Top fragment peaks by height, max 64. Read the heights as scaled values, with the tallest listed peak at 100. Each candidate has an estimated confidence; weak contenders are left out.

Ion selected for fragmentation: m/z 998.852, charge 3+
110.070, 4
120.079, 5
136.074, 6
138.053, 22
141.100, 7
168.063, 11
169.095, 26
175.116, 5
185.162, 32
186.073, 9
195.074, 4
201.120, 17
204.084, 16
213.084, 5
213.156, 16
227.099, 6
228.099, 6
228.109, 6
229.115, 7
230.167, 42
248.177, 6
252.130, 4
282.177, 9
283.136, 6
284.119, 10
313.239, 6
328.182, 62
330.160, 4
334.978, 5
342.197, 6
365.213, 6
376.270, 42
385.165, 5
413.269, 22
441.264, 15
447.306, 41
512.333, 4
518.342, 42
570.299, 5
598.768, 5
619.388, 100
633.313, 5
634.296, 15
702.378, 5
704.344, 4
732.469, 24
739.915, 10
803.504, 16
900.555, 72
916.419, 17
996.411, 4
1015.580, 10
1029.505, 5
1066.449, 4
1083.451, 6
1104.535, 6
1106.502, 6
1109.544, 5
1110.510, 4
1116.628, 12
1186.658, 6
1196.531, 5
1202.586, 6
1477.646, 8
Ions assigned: internal-PA-CO at 141.10 | internal-PA at 169.10 | a2 at 185.16 | internal-SL at 201.12 | internal-DP at 213.08 | b2 at 213.16 | internal-DI at 229.12 | intact tag at 230.17 | internal-PAI at 282.18 | internal-DPA at 284.12 | b3 at 328.18 | internal-ESL at 330.16 | internal-DII at 342.20 | y1 at 376.27 | internal-TDPA at 385.17 | a4 at 413.27 | b4 at 441.26 | y2 at 447.31 | y3 at 518.34 | y4 at 619.39 | internal-C[+57.0215]DK[+229.1629] at 633.31 | y5 at 732.47 | y6 at 803.50 | y7 at 900.56 | y8 at 1015.58 | y9 at 1116.63 | b8 at 1186.66
Interpretation: LVDIIC[+57.0215]DK[+229.1629]M[+15.9949]SESLETDPAITAAK[+229.1629]
Probability correct: 99%
Modifications: carbamidomethylation on C6, a TMT 6/10/11-plex tag on K8, oxidation on M9 and a TMT 6/10/11-plex tag on K23 | Molecular formula: C123[13C]8H222N28[15N]2O44S2 | Matched intensity: 72% | Backbone bonds with an ion: 13 of 22 | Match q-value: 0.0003 | From protein: Ras-related protein Rab-3C (Rab3c, P62823) | Location: 187-209 | Neutral mass: 2993.534 Da

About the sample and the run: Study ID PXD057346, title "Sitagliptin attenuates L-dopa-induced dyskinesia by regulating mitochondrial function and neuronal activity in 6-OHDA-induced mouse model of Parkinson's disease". Material from Mus musculus was analysed. Peptides were generated by digestion with trypsin. Instrument and fragmentation method: Orbitrap Exploris 240, HCD.